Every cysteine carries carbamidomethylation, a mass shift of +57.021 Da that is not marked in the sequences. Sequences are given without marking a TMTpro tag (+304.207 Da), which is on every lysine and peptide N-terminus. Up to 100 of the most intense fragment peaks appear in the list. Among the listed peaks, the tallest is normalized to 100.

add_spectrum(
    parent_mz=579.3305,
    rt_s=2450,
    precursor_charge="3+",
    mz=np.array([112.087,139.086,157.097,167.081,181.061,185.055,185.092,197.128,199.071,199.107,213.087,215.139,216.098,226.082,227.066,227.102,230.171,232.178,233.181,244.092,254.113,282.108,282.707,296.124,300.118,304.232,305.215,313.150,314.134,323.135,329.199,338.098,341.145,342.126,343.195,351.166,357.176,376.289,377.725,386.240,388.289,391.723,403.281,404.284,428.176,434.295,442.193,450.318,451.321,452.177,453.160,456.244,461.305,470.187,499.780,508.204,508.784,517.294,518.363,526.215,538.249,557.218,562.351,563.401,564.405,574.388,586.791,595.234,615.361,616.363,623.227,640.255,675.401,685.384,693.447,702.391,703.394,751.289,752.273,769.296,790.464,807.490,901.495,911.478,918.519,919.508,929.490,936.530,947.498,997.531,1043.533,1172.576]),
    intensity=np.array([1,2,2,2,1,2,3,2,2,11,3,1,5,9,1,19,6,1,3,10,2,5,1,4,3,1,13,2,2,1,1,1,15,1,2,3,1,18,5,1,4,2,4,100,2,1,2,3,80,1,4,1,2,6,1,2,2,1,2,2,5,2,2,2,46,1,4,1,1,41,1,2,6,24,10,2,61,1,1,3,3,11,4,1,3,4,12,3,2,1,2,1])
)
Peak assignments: y1 +K at 451.32, y2 +L at 564.41, y2 2+ at 282.71, y3 +E at 693.45, y4 +N at 807.49, y5 +E at 936.53, y6 2+ +P at 517.29, b1 +V at 404.28, b3 +PD at 616.36, b4 +S at 703.39, b6 +PE at 929.49, b7 +N at 1043.53, b8 +E at 1172.58, y1-NH3 at 434.30, y4-NH3 at 790.46, y5-H2O at 918.52, y5-NH3 at 919.51, y6-NH3 2+ at 508.78, b4-H2O at 685.38, b6-H2O at 911.48, a1 at 376.29, a4 at 675.40, a6 at 901.50, internal SP-CO at 157.10, internal SP-H2O at 167.08, internal SP at 185.09, internal PE-CO at 199.11, internal PD at 213.09, internal EN-CO at 216.10, internal EN-H2O at 226.08, internal PE at 227.10, internal EN at 244.09, internal PDS-H2O at 282.11, internal SPE-H2O at 296.12, internal PDS at 300.12, internal SPE at 314.13, internal PEN-H2O at 323.14, internal PEN at 341.15, internal NEL at 357.18, internal SPEN at 428.18, internal PENE at 470.19, internal PDSPE at 526.22, internal PDSPEN at 640.26, intact tag at 305.22
Peptide call: VPDSPENELK - high
Molecular formula: C64[13C]14H128N14[15N]4O25; Bonds covered: 8 of 9; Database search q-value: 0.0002; Organism: Homo sapiens; Measured neutral mass: 1734.970 Da

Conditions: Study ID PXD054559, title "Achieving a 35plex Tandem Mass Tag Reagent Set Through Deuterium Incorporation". The sample derives from Homo sapiens. Experimental condition: material: cells. Enzyme used for proteolysis: trypsin. Peptides were fragmented with HCD.